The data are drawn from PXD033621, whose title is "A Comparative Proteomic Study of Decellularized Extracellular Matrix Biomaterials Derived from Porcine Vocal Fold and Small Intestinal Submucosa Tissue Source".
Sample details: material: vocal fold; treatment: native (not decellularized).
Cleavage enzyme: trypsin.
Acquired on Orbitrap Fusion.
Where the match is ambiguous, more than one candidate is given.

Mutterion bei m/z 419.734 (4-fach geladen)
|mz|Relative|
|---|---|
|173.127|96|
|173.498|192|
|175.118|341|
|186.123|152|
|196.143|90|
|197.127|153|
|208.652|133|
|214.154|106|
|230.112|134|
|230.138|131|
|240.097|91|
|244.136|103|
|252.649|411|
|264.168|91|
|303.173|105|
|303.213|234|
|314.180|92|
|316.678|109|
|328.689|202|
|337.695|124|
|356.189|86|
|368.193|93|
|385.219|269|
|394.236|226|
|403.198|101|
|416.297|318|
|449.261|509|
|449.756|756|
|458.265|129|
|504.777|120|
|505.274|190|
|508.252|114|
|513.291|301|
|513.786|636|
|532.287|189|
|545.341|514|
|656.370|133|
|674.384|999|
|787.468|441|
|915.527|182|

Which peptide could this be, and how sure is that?
GKQAFTQQIEELKR
Estimated probability: 99%

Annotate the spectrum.
y1 (175.118), b2 (186.123), y3(2+) (208.652), internal TQ (230.112), y4-H2O(2+) (264.168), y2 (303.213), b3 (314.180), y5-H2O(2+) (328.689), y5(2+) (337.695), b4-NH3 (368.193), b4 (385.219), y6(2+) (394.236), y3 (416.297), y7-H2O(2+) (449.261), y7-NH3(2+) (449.756), y7(2+) (458.265), y8-H2O(2+) (513.291), y8-NH3(2+) (513.786), b5 (532.287), y4 (545.341), y5-H2O (656.370), y5 (674.384), y6 (787.468), y7 (915.527)

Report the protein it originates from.
Myosin-4 (MYH4, Q9TV62), residues 1306 to 1319; the same sequence is also encoded elsewhere (other genes: 12).